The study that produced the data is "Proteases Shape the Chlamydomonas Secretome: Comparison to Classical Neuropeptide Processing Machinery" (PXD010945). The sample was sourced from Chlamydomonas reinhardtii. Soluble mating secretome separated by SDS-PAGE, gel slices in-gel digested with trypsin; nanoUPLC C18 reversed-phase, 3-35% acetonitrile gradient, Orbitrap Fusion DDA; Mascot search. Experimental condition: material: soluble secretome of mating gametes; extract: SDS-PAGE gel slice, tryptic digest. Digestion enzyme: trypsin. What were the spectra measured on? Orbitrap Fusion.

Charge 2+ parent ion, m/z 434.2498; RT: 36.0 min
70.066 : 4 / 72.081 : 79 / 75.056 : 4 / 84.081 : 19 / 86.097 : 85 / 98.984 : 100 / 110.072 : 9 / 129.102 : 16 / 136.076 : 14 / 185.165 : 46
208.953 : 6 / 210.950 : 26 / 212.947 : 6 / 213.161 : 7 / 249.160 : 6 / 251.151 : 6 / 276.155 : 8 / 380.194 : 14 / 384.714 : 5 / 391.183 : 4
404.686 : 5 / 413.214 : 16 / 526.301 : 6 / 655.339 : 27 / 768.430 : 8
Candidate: VLELHEK - 0.99
Modifications: none; Elemental formula: C39H66N10O12; Monoisotopic mass: 866.4862 Da; Precursor error: -1.3 ppm; Intensity explained: 66%; Backbone bonds with an ion: 5 of 6; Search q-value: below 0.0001; From protein: Phosphoribosylformylglycinamidine cyclo-ligase (CHLRE_07g318750v5, A8I6R4); Protein positions: 268-274; Organism: Chlamydomonas reinhardtii; Stretches of unproven order: E6-K7
Peaks accounted for: 276.155 (y2); 413.214 (y3); 526.301 (y4); 655.339 (y5); 768.430 (y6); 384.714 (y6++); 213.161 (b2); 129.102 (y1-H2O); 185.165 (a2); 251.151 (internal-LH); 380.194 (internal-ELH); 72.081 (V immonium); 84.081 (K-NH3 immonium); 86.097 (L/I immonium); 110.072 (H immonium)